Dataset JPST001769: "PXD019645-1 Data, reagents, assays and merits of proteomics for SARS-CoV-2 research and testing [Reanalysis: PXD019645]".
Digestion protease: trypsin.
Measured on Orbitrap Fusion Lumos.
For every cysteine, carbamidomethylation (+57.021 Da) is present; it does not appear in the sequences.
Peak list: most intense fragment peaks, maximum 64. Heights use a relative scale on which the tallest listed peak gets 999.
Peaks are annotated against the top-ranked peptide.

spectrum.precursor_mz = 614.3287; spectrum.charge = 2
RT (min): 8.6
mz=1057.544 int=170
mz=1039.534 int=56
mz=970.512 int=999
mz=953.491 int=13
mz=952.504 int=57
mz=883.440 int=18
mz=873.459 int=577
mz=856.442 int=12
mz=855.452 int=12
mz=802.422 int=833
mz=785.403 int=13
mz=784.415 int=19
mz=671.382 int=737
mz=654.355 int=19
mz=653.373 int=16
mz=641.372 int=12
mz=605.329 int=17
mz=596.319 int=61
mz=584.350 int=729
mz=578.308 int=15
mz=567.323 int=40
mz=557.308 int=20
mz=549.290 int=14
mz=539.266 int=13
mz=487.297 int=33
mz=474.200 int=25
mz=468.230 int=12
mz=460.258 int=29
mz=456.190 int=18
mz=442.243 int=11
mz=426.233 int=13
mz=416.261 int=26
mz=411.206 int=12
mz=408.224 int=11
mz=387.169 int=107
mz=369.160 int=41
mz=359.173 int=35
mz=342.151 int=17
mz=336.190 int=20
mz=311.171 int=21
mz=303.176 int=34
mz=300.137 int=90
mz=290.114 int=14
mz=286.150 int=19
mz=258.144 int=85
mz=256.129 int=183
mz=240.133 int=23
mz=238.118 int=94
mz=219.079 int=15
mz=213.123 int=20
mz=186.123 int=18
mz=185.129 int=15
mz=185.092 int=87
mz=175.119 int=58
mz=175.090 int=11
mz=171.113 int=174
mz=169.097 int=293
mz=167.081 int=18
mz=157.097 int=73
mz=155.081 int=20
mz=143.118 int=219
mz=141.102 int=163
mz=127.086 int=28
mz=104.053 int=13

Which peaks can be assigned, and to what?
104.053  Imm-M
141.102  int. PA-CO
143.118  a2
157.097  int. SP-CO
167.081  int. SP-H2O
169.097  int. PA
171.113  b2
175.119  y1
185.092  int. SP
185.129  int. AL
219.079  int. MS
238.118  int. SPA-H2O
240.133  b3-H2O
256.129  int. SPA
258.144  b3
286.150  y2-NH3
290.114  int. AMS
300.137  int. PAM
303.176  y2
387.169  int. SPAM
408.224  b5-H2O
416.261  y3
426.233  b5
487.297  y4
539.266  b6-H2O
567.323  y5-NH3
584.350  y5
605.329  prec-H2O^2
653.373  y6-H2O
654.355  y6-NH3
671.382  y6
784.415  y7-H2O
785.403  y7-NH3
802.422  y7
855.452  y8-H2O
873.459  y8
952.504  y9-H2O
953.491  y9-NH3
970.512  y9
1039.534  y10-H2O
1057.544  y10

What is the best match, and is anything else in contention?
- GLSPAMSPALQR, probability 99%

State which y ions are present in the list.
y1, y2, y3, y4, y5, y6, y7, y8, y9 and y10.

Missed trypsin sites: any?
The peptide contains none.